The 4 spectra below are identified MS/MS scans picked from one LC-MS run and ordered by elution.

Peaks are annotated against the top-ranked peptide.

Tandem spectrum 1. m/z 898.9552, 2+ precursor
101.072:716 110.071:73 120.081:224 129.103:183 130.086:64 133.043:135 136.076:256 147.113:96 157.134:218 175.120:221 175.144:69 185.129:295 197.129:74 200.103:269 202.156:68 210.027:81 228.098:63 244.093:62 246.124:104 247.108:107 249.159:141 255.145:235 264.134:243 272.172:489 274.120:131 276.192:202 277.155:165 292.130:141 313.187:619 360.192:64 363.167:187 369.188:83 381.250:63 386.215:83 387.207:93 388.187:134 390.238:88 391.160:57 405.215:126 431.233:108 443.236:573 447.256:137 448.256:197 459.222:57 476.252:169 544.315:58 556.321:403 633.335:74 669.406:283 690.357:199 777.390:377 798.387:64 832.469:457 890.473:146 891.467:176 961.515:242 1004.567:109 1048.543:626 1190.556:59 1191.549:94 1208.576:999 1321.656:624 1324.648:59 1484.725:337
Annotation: [(175.120, "y1 +R"), (272.172, "y2 +P"), (386.215, "y3 +N"), (443.236, "y4 +G"), (556.321, "y5 +L"), (669.406, "y6 +L"), (832.469, "y7 +Y"), (961.515, "y8 +E"), (1048.543, "y9 +S"), (1208.576, "y10 +C[Carbamidomethyl]"), (1321.656, "y11 +L"), (1484.725, "y12 +Y"), (185.129, "b2 +LA"), (313.187, "b3 +Q"), (476.252, "b4 +Y"), (255.145, "y2-NH3"), (369.188, "y3-NH3"), (1190.556, "y10-H2O"), (1191.549, "y10-NH3"), (798.387, "y13-NH3^2"), (459.222, "b4-NH3"), (157.134, "a2"), (448.256, "a4"), (200.103, "internal-AQ"), (249.159, "internal-YL-CO"), (264.134, "internal-QY-CO"), (274.120, "internal-LC[Carbamidomethyl]"), (277.155, "internal-YL"), (292.130, "internal-QY"), (363.167, "internal-AQY"), (390.238, "internal-YLL"), (405.215, "internal-QYL"), (101.072, "Q immonium"), (133.043, "C(cam) immonium"), (136.076, "Y immonium")]
Ranking:
  LAQYLC[Carbamidomethyl]SEYLLGNPR - near certain
Mass error: +1.7 ppm | Protein match: Carboxypeptidase Z (CPZ, Q66K79) | Precursor neutral mass: 1795.896 Da

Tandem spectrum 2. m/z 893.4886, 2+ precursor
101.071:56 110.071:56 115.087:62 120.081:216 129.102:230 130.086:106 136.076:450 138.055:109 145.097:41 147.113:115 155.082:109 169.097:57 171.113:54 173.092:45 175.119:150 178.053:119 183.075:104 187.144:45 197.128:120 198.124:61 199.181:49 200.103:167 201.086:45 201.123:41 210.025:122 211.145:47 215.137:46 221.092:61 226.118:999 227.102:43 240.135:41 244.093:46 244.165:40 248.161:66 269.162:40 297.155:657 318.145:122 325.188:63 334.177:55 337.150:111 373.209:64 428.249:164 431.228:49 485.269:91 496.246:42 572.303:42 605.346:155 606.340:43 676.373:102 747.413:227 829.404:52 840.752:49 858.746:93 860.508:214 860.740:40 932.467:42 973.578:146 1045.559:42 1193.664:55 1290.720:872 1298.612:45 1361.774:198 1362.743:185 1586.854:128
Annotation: [(175.119, "y1 +R"), (605.346, "y5"), (676.373, "y6 +A"), (747.413, "y7 +A"), (860.508, "y8 +I"), (973.578, "y9 +L"), (1193.664, "y11 +GY"), (1290.720, "y12 +P"), (1361.774, "y13 +A"), (1586.854, "y15 +PQ"), (200.103, "b2 +AQ"), (297.155, "b3 +P"), (496.246, "b5 +QA"), (183.075, "b2-NH3"), (269.162, "a3"), (155.082, "internal-PG"), (169.097, "internal-AP"), (198.124, "internal-QP-CO"), (221.092, "internal-GY"), (226.118, "internal-QP"), (240.135, "internal-AAP"), (318.145, "internal-PGY"), (334.177, "internal-GYL"), (431.228, "internal-PGYL"), (101.071, "Q immonium"), (120.081, "F immonium"), (136.076, "Y immonium")]
Ranking:
  AQPQAPGYLIAAPSVFR - near certain
Mass error: +3.0 ppm | Protein match: C3 and PZP-like alpha-2-macroglobulin domain-containing protein 8 (CPAMD8, Q8IZJ3) | Precursor neutral mass: 1784.963 Da

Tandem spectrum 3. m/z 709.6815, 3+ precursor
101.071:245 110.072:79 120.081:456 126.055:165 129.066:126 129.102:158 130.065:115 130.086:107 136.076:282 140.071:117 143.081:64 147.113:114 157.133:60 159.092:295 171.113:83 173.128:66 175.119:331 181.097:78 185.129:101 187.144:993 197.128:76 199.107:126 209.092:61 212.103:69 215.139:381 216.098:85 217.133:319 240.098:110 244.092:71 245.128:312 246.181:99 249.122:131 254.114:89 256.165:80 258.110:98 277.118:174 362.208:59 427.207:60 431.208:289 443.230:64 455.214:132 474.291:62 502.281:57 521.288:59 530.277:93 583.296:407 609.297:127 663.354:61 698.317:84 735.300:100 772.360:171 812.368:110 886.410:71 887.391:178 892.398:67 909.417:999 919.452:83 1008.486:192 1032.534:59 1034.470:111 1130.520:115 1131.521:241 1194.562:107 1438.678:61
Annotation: [(175.119, "y1 +R"), (427.207, "y3 +HD"), (583.296, "y5 +GV"), (698.317, "y6 +N[Deamidated]"), (812.368, "y7 +N"), (909.417, "y8 +P"), (455.214, "y8^2"), (1008.486, "y9 +V"), (1194.562, "y10 +W"), (1438.678, "y12 +PF"), (215.139, "b2 +TI"), (362.208, "b3 +F"), (919.452, "b16^2"), (892.398, "y8-NH3"), (197.128, "b2-H2O"), (187.144, "a2"), (171.113, "internal-PT-CO"), (181.097, "internal-PT-H2O"), (199.107, "internal-PT"), (212.103, "internal-PN"), (217.133, "internal-PF-CO"), (245.128, "internal-PF"), (249.122, "internal-FE-CO"), (277.118, "internal-FE"), (431.208, "internal-PFW"), (443.230, "internal-PTPF"), (530.277, "internal-PFWV"), (110.072, "H immonium"), (120.081, "F immonium"), (159.092, "W immonium")]
Ranking:
  TIFEPTPFWVPNN[Deamidated]GVHDR - near certain
Mass error: +0.2 ppm | Protein match: Beta-galactosidase-1-like protein (GLB1L, Q6UWU2) | Precursor neutral mass: 2126.023 Da

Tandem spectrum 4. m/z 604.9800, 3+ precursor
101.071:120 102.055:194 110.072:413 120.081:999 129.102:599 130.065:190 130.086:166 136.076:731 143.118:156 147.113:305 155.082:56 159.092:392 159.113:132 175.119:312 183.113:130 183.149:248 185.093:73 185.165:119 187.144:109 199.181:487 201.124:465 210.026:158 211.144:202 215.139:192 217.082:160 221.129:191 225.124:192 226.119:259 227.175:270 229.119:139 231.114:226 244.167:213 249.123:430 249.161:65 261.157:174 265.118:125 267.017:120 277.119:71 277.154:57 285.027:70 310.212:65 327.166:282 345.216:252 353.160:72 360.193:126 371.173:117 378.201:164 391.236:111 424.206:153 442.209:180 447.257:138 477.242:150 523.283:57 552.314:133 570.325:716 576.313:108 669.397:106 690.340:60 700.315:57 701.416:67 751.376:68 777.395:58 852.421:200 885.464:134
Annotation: [(147.113, "y1 +K"), (244.167, "y2 +P"), (345.216, "y3 +T"), (570.325, "y5 +PQ"), (669.397, "y6 +V"), (885.464, "y8 +SE"), (277.119, "b2 +EF"), (129.102, "y1-H2O"), (130.086, "y1-NH3"), (552.314, "y5-H2O"), (277.154, "y5-NH3^2"), (700.315, "b6-H2O"), (102.055, "a1"), (249.123, "a2"), (327.166, "internal-PQT"), (353.160, "internal-PSW-H2O"), (371.173, "internal-PSW"), (442.209, "internal-PSWA"), (101.071, "Q immonium"), (120.081, "F immonium"), (159.092, "W immonium")]
Ranking:
  EFPSWAPLSEVPQTPK - very likely
Mass error: +4.8 ppm | Precursor neutral mass: 1811.918 Da

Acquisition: Taxonomy: Homo sapiens. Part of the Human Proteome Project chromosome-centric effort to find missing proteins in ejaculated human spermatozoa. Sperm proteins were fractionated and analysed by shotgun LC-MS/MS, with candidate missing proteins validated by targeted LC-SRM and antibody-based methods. Sample details: material: ejaculated spermatozoa. Fragmentation was carried out by HCD.